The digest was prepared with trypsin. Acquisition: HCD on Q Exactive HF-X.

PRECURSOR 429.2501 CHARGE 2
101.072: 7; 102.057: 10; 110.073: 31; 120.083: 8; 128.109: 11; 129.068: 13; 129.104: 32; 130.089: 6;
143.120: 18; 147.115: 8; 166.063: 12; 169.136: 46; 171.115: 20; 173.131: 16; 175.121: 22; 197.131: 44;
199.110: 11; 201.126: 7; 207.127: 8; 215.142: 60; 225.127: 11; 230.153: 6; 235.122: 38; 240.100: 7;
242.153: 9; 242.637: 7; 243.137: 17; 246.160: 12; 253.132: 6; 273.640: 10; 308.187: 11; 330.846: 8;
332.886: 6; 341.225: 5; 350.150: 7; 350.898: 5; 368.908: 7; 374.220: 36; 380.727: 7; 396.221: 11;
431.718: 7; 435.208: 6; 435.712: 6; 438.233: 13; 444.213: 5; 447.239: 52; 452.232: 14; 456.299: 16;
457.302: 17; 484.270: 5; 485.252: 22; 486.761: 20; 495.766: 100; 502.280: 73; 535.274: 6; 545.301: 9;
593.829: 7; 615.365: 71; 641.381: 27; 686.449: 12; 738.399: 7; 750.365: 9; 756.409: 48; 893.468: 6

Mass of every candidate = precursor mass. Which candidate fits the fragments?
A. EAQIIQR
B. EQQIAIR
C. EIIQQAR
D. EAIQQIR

Candidate C: EIIQQAR.

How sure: confident, 99%
Annotation:
| m/z | ion |
|---|---|
| 101.07 | imm. Q |
| 102.06 | a1 |
| 175.12 | y1 |
| 215.14 | a2 |
| 225.13 | b2-H2O |
| 243.14 | b2 |
| 246.16 | y2 |
| 308.19 | y5++ |
| 374.22 | y3 |
| 484.27 | y4-H2O |
| 485.25 | y4-NH3 |
| 502.28 | y4 |
| 615.37 | y5 |